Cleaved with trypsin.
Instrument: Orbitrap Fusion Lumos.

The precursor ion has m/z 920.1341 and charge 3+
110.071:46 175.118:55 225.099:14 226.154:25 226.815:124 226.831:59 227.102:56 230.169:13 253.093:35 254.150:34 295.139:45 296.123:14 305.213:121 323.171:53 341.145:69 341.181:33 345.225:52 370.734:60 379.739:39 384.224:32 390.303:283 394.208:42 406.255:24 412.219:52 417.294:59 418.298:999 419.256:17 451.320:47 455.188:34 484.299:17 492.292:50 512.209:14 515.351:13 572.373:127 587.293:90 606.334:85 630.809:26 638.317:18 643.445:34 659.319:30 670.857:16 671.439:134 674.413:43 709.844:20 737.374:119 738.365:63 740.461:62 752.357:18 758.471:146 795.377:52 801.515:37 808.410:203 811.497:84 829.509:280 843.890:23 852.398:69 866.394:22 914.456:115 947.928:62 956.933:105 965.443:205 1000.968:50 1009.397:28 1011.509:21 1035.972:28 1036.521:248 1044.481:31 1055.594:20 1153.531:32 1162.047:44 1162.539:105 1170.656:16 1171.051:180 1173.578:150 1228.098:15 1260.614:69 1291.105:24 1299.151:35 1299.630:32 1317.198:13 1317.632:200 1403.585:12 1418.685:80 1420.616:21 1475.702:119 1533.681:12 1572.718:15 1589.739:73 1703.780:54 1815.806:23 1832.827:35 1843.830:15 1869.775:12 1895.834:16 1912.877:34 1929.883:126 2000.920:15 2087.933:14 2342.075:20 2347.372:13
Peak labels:
ion	m/z
y(1) +R	175.118
y(3) +GI	345.225
y(4) +F	492.292
y(5) +N	606.334
y(6) +M	737.374
y(7) +A	808.410
y(9) +DL	1036.521
y(10) +H	1173.578
y(10)^2+	587.293
y(11) +S	1260.614
y(11)^2+	630.809
y(12) +G	1317.632
y(12)^2+	659.319
y(13) +T	1418.685
y(13)^2+	709.844
y(14) +G	1475.702
y(15) +N	1589.739
y(15)^2+	795.377
y(16) +N	1703.780
y(16)^2+	852.398
y(17) +E	1832.827
y(18) +P	1929.883
y(18)^2+	965.443
y(19) +A	2000.920
y(19)^2+	1000.968
y(20) +S	2087.933
y(20)^2+	1044.481
y(23)^2+ +PGV	1171.051
b(1) +(+304.21)-I	418.298
b(2) +P	515.351
b(3) +G	572.373
b(4) +V	671.439
b(5) +S	758.471
b(6) +A	829.509
b(8) +PE	1055.594
b(18)^2+	1011.509
y(12)-H2O	1299.630
y(15)-NH3	1572.718
y(16)-NH3^2+	843.890
y(17)-NH3	1815.806
y(18)-NH3^2+	956.933
y(20)-NH3^2+	1035.972
y(23)-H2O^2+	1162.047
y(23)-NH3^2+	1162.539
b(5)-H2O	740.461
b(6)-H2O	811.497
a(1)	390.303
a(4)	643.445
a(6)	801.515
p-NH3^3+	914.456
int. SH	225.099
int. PE	227.102
int. HD	253.093
int. PGV	254.150
int. PEN	341.145
int. PGVS	341.181
int. PGVSA	412.219
int. PENN	455.188
int. PENNG	512.209
immonium H	110.071
intact tag	305.213
Possible sequences:
* (+304.21)-IPGVSAPENNGTGSHDLAMNFGIR	0.99
Theoretical neutral mass: 2757.3829 Da
Error: -0.9 ppm
Order not fixed by the main ion series: D16-L17, G22-I23